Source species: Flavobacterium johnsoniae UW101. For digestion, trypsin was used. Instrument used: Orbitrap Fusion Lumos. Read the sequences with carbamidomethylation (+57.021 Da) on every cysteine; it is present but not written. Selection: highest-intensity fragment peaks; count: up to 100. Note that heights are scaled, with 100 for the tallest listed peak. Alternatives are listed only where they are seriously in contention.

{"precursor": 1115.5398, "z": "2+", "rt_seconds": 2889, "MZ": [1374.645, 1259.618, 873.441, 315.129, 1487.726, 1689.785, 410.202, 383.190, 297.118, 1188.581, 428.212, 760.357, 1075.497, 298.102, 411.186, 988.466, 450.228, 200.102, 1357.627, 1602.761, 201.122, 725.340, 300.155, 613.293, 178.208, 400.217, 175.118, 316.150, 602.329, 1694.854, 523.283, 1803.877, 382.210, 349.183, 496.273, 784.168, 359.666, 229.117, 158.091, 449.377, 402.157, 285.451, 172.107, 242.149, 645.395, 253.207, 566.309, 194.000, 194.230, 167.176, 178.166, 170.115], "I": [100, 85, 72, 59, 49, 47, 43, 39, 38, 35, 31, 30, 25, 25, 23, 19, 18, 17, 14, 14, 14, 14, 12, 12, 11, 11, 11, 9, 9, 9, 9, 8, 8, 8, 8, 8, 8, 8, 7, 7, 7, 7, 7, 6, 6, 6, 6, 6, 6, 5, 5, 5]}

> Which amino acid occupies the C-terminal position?
That is arginine (R).

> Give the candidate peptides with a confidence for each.
QADLISDIN(+0.98)ALSDIFYTSSR [very high]

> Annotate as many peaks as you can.
- y1-NH3, 158.091
- a2, 172.107
- y1, 175.118
- b2, 200.102
- IS internal, 201.122
- DL internal, 229.117
- b3-H2O, 297.118
- b3-NH3, 298.102
- ADL internal, 300.155
- b3, 315.129
- ISD internal, 316.150
- y3, 349.183
- a4, 400.217
- b4-H2O, 410.202
- b4-NH3, 411.186
- b4, 428.212
- y4, 450.228
- b5-H2O, 523.283
- y5, 613.293
- b7-H2O, 725.340
- y6, 760.357
- y7, 873.441
- y8, 988.466
- y9, 1075.497
- y10, 1188.581
- y11, 1259.618
- y12, 1374.645
- y13, 1487.726
- y14, 1602.761
- y15, 1689.785

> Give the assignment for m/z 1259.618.
Ion: y11. m/z: 1259.618. Corresponds to the last 11 residues (ALSDIFYTSSR), charge 1+.

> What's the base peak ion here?
m/z: 1374.645 | Ion: y12 | Description: the last 12 residues (NALSDIFYTSSR), charge 1+

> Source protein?
Aspartate kinase (Fjoh_1216, A5FKM7), residues 103 to 122.

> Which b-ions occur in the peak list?
b2, b3 and b4.